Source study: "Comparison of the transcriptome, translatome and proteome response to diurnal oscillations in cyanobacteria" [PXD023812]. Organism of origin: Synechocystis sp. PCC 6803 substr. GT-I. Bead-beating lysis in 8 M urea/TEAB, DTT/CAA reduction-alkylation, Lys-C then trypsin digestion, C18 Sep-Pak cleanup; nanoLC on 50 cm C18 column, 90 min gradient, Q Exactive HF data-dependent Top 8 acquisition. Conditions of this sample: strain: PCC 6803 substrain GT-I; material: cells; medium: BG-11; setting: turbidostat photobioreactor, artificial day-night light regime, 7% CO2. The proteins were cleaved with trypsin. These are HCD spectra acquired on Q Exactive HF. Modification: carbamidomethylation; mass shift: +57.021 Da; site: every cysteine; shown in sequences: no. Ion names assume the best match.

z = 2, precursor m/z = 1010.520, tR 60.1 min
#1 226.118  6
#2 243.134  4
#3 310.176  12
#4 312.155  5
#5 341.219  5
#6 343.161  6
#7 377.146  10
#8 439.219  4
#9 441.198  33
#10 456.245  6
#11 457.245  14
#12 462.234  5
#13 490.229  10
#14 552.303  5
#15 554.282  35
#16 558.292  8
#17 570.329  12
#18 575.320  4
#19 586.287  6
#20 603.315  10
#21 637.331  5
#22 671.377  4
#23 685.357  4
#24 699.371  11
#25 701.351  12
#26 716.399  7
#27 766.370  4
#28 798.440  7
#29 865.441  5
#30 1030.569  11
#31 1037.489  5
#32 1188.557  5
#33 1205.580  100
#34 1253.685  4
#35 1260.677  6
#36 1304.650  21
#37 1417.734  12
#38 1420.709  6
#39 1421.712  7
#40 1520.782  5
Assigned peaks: 637.331 y5, 766.370 y6 +E, 865.441 y7 +V, 1037.489 y9 +GD, 1205.580 y11 +PA, 1304.650 y12 +V, 1417.734 y13 +L, 377.146 b3 +FDN, 490.229 b4 +L, 603.315 b5 +L, 716.399 b6 +L, 1188.557 y11-NH3, 586.287 b5-NH3, 699.371 b6-NH3, 798.440 b7-NH3, 462.234 a4, 575.320 a5, 226.118 internal PAG, 341.219 internal NLL, 343.161 internal DNL, 456.245 internal DNLL
ID: FDNLLLVPAGDVEQFSQK
Chance of being right: 0.99
Close rivals: n/a
Formula: C92H142N22O29 | Calculated monoisotopic mass: 2019.0313 Da | Intensity explained: 57% | Backbone bonds with an ion: 9 of 17 | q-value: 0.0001 | Protein match: Slr1066 protein (slr1066, P72902) | Organism: Synechocystis sp. | Order taken from the database: F1-N3, P8-A9, G10-D11, Q14-K18